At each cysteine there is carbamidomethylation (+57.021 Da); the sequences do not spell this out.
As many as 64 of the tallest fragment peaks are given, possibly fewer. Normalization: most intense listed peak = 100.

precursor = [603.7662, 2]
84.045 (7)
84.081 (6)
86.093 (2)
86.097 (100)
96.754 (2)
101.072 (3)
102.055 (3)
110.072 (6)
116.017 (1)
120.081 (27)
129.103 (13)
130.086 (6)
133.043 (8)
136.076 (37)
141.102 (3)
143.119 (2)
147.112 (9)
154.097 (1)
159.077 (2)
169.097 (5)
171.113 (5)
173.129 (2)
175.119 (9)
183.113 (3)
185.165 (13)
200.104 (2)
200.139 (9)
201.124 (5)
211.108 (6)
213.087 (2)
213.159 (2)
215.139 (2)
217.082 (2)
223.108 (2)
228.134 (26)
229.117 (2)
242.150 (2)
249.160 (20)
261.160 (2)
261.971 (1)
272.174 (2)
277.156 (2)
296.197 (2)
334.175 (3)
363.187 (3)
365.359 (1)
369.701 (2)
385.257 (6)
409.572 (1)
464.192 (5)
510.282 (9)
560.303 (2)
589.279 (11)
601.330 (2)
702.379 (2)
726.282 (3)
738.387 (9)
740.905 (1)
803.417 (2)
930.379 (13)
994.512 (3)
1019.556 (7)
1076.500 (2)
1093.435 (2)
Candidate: IYGFFDECR
Match confidence: 99%
Modified residues: only the fixed ones
Precursor mass error: +0.3 ppm
Bonds covered: 6 of 8
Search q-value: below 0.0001
From protein: Serine/threonine-protein phosphatase (TRIADDRAFT_27087, B3RZ51)
Position in protein: 131-139
Order not shown by the fragments: F5-D6, E7-C8
Matched peaks: 84.045 = imm E-18, 86.097 = imm L/I, 102.055 = imm E, 120.081 = imm F, 133.043 = imm C(cam), 136.076 = imm Y, 175.119 = y1, 249.160 = a2, 277.156 = b2, 334.175 = b3, 464.192 = y3, 726.282 = y5, 930.379 = y7, 1093.435 = y8
Probable second peptide in the scan: LNIQASYPAIHTDIPR/3 at m/z 603.66, with 228.134 = b2, 272.174 = y2, 385.257 = y3, 601.330 = y5, 738.387 = y6, 1019.556 = y9

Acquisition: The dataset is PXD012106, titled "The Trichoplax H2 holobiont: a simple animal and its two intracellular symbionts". Source species: Trichoplax sp. H2. The sample: material: whole animals. Peptides were produced with trypsin as the protease. MS/MS on Q Exactive, fragmentation by HCD.